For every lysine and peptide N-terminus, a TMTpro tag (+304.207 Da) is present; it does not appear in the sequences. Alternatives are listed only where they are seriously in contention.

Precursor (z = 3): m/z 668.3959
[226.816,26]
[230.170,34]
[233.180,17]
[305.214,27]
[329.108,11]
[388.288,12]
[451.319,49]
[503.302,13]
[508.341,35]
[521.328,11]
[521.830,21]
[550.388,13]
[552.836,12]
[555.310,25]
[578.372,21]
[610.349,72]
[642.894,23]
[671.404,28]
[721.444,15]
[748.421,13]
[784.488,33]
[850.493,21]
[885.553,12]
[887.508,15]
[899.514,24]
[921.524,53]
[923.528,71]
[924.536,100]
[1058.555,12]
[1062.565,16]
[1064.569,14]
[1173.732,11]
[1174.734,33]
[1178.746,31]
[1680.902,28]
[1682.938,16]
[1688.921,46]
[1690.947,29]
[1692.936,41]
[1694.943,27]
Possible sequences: {"D[Dehydrated]GNKVDLYGK": "85%"}
Elemental formula: C72[13C]21H150N16[15N]6O25 | Mass error: -0.5 ppm | Share of listed intensity explained: 28% | Precursor neutral mass: 2002.166 Da | Residues the ladder does not order: D1-K4
Annotation:
305.214 → cleaved tag
451.319 → y1
503.302 → b4(2+)
508.341 → y2
552.836 → b5(2+)
610.349 → b6(2+)
671.404 → y3
748.421 → b8(2+)
784.488 → y4
899.514 → y5

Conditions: For digestion, trypsin was used. These spectra were measured on Orbitrap Fusion Lumos.